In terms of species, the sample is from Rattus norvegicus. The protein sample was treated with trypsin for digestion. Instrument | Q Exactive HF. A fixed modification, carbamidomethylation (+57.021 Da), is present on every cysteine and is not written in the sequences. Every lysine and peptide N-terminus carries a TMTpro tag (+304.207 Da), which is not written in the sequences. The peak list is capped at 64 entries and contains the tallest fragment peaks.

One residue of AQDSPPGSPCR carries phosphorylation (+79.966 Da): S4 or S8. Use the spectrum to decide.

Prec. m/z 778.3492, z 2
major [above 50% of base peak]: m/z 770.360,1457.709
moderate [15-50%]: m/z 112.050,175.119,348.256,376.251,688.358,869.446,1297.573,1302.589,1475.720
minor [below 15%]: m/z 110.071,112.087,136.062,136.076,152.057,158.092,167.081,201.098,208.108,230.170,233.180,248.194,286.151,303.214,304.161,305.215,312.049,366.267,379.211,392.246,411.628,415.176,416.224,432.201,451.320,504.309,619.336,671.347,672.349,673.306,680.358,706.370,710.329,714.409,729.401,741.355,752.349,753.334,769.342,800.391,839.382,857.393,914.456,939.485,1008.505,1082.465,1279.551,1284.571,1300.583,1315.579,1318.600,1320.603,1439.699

The peptide is AQDS[Phospho]PPGSPCR; the site is S4. S4 fits y6 at 673.306 and y7 at 770.360; the alternative, S8, fails to.

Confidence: confident, 99%
Assigned peaks: 112.087 = immonium R-NH3 | 158.092 = y1-NH3 | 175.119 = y1 | 305.215 = whole tag | 348.256 = a1 | 376.251 = b1 | 415.176 = y3-NH3 | 432.201 = y3 | 504.309 = b2 | 619.336 = b3 | 673.306 = y6 | 688.358 = b4-H3PO4 | 752.349 = y7-H2O | 753.334 = y7-NH3 | 769.342 = prec-H2O(2+) | 770.360 = y7 | 839.382 = y8-H3PO4 | 939.485 = b7-H3PO4 | 1082.465 = y10-H3PO4